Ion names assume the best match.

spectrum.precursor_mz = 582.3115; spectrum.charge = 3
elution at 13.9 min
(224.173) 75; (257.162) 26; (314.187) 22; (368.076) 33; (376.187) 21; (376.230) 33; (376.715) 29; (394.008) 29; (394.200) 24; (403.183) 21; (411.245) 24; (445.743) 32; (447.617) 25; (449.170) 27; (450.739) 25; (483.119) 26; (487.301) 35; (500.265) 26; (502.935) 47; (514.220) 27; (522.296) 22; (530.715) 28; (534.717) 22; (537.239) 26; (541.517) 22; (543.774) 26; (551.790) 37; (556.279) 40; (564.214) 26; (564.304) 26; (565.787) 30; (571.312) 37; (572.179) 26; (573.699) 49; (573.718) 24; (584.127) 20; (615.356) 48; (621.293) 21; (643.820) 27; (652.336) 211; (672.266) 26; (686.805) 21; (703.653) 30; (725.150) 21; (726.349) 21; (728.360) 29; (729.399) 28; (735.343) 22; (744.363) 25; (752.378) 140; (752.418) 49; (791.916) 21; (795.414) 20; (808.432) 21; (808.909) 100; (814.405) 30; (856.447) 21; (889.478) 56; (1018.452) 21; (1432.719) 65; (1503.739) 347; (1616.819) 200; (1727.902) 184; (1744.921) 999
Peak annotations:
487.301  y4
615.356  y5
752.418  y6
376.715  y6++
889.478  y7
652.336  y11++
1432.719  y12
1503.739  y13
752.378  y13++
1616.819  y14
808.909  y14++
856.447  b8
565.787  b10++
643.820  y11-NH3++
224.173  b2-H2O
621.293  b11-NH3++
1744.921  p
403.183  QHH internal
Potential peptides:
* KLAESAQQHHQAQLR: 99%
PTMs: none
Molecular formula: C73H121N27O23
Monoisotopic mass: 1743.9129 Da
Bonds covered: 8 of 14
From protein: histidine kinase (CCNA_03272, A0A0H3CB79)
Residues: 260-274
Organism: Caulobacter vibrioides
Neutral mass: 1743.913 Da

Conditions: This one is from Caulobacter vibrioides NA1000. Sample conditions: strain: NA1000; material: whole cells. Peptides were generated by digestion with trypsin. These spectra were measured on timsTOF Pro.